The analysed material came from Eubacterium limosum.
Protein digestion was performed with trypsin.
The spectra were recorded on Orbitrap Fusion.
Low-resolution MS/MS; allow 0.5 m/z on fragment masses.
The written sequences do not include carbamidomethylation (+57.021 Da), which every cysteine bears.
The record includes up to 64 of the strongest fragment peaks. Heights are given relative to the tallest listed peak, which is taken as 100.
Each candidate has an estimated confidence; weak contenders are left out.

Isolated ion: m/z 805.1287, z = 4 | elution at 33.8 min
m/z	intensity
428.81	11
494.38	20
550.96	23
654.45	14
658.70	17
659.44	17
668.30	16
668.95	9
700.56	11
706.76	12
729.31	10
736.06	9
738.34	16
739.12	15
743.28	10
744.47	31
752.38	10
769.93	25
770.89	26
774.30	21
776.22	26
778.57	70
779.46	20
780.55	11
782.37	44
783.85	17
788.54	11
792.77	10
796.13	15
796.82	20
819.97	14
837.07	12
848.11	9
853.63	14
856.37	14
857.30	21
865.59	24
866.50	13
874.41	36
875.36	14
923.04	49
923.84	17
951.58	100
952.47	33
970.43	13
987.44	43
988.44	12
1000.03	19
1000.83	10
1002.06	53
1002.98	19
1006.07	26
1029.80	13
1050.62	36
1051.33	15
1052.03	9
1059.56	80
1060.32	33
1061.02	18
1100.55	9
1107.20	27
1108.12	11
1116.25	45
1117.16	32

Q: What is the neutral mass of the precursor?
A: The calculation (m/z − 1.00728) × 4 returns 3216.486 Da.

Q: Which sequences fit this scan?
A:
#1 MANDDLTIIIDTGDGDSYGEGGNHFLHAIR (very strong, 99%)

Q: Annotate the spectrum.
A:
837.07 → y15^2+
923.04 → y17^2+
951.58 → y18^2+
1002.06 → y19^2+
1059.56 → y20^2+
1116.25 → y21^2+
744.47 → y21^3+
782.37 → y22^3+
987.44 → b9
1100.55 → b10
743.28 → b7-18
970.43 → b9-17
856.37 → b8-18 or y16-18^2+
865.59 → y16^2+ or b17-18^2+
874.41 → b8 or b17^2+
988.44 → b9 M+1

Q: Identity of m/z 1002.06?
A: The annotation at m/z 1002.06 is y19^2+, which stands for the last 19 residues (TGDGDSYGEGGNHFLHAIR), charge 2+.

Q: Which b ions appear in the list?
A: b9 and b10.

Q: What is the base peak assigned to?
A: The peak at m/z 951.58 is assigned to y18^2+, which represents the last 18 residues (GDGDSYGEGGNHFLHAIR), charge 2+.